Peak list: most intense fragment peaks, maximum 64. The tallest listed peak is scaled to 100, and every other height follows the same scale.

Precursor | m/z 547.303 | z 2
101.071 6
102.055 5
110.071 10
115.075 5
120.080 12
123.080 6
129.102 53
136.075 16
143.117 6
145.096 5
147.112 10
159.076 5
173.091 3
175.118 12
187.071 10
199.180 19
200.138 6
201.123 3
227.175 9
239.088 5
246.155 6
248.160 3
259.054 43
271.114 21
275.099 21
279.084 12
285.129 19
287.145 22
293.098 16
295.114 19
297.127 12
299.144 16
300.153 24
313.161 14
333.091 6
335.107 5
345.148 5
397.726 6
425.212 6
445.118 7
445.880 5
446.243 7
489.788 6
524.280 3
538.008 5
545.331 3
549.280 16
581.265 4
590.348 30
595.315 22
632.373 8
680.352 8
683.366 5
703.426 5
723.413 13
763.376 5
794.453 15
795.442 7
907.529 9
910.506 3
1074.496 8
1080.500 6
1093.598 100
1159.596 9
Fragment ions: {"175.118": "y1", "425.212": "y3", "524.280": "y4", "595.315": "y5", "723.413": "y6", "794.453": "y7", "397.726": "y7 2+", "907.529": "y8", "489.788": "y9 2+", "187.071": "b2", "300.153": "b3", "159.076": "a2", "1093.598": "p", "136.075": "Y immonium"}
Putative peptide: DALAKAVYSR (secure)
Chemical formula: C48H80N14O15 | Theoretical neutral mass: 1092.5928 Da | Matched intensity: 31% | Bond coverage: 8 of 9 | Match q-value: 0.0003 | Stretches of unproven order: Y8-S9

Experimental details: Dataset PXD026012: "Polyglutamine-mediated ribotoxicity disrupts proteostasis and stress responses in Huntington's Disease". The study covers Homo sapiens and Mus musculus. Sample conditions: method: HCD, Orbitrap MS/MS peak list (MaxQuant). The protease used was trypsin. Peaks come from MaxQuant's processed lists, in which most multiply charged fragments are given as 1+.